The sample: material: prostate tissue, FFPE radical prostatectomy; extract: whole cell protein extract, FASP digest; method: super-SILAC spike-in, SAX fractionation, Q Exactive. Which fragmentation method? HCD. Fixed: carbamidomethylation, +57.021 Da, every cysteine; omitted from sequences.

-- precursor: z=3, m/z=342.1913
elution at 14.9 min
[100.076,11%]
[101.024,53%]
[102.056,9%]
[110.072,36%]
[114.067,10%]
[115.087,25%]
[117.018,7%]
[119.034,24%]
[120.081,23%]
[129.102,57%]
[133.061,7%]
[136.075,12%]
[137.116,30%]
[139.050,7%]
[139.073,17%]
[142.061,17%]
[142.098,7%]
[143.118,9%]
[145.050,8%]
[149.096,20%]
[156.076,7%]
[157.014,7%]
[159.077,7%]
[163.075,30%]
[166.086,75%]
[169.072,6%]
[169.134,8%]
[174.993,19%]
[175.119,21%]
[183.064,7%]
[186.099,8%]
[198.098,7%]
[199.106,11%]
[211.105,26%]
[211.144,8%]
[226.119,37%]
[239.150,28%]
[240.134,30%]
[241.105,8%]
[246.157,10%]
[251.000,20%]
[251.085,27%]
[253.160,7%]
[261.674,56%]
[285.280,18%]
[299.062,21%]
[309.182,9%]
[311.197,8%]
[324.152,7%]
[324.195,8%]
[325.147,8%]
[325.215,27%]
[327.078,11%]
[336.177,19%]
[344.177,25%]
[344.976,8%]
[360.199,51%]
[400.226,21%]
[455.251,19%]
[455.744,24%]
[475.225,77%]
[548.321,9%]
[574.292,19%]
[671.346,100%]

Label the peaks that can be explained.
175.119 y1
246.157 y2
360.199 y3
475.225 y4
574.292 y5
671.346 y6
336.177 y6²⁺
400.226 y7²⁺
226.119 b2
455.251 y8-H2O²⁺
455.744 y8-NH3²⁺

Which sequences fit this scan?
PQKPVDNAR
P(correct): 99%

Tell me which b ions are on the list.
b2.

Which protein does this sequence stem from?
Filamin-B (FLNB, O75369), residues 191 to 199.